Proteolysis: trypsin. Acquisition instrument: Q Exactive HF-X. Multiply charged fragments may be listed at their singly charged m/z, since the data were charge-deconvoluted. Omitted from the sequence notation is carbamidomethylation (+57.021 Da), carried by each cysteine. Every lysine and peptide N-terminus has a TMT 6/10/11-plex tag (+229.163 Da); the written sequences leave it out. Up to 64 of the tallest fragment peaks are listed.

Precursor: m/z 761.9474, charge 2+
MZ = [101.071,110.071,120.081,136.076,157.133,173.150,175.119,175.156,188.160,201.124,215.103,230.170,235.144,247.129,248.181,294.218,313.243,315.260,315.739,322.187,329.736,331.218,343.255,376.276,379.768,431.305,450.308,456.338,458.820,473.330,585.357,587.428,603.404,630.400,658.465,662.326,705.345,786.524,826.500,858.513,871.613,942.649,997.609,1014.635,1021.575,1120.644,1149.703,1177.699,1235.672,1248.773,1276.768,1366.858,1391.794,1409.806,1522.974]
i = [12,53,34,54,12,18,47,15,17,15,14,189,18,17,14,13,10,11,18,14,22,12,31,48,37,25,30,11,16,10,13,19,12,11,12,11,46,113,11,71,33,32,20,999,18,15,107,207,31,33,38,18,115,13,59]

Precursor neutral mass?
Evaluating 2 × (m/z − 1.00728) gives 1521.880 Da.

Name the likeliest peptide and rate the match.
KAQLDYVDL - 0.99

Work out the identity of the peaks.
247.129: y2, 587.428: b1, 658.465: b2, 786.524: b3, 450.308: b4^2, 1014.635: b5, 1177.699: b6, 1276.768: b7, 1391.794: b8, 997.609: b5-NH3, 1149.703: a6, 1248.773: a7, 215.103: internal-VD, 101.071: immonium Q, 136.076: immonium Y, 230.170: intact tag

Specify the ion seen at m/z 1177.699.
m/z 1177.699 corresponds to b6, i.e. the first 6 residues (KAQLDY), charge 1+.

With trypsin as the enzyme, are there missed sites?
The peptide has 1, after K1.

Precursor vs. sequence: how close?
Calculated m/z: 761.9477; error: -0.4 ppm.

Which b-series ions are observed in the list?
b1, b2, b3, b4, b5, b6, b7 and b8.